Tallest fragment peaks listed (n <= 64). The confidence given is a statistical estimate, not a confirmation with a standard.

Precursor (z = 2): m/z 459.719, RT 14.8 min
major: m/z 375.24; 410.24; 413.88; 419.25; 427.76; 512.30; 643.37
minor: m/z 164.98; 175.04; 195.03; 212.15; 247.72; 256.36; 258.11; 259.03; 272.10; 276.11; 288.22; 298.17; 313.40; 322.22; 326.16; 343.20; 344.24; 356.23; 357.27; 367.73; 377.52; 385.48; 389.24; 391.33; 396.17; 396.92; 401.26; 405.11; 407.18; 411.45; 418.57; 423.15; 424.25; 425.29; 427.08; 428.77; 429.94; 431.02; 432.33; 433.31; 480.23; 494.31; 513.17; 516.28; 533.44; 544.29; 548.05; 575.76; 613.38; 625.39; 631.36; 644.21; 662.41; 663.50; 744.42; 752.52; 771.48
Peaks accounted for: 175.04: y1 +R; 288.22: y2 +L; 375.24: y3 +S; 512.30: y4 +H; 643.37: y5 +M; 771.48: y6 +Q; 276.11: b2 +M(+15.99)Q; 407.18: b3 +M; 544.29: b4 +H; 631.36: b5 +S; 744.42: b6 +L; 494.31: y4-H2O; 625.39: y5-H2O; 258.11: b2-H2O; 259.03: b2-NH3; 389.24: b3-H2O; 513.17: y4 iso1; 644.21: y5 iso1
Plausible peptides:
- M(+15.99)QMHSLR (confidence 99%)
Modified residues: oxidation on M1
Chemical formula: C36H63N13O11S2
Cleavages seen: 6 of 6
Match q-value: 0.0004
Precursor neutral mass: 917.423 Da
Residues the ladder does not order: none

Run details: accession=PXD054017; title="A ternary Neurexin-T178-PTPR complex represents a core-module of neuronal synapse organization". The study covers Mus musculus and Rattus norvegicus. The sample: material: brain membrane fraction; treatment: affinity purification with anti-NRX1-3; method: Orbitrap Elite, CID top10. The peptides come from proteins digested with trypsin. Fragmentation used: CID. The fragment scans are low resolution (about ±0.5 m/z).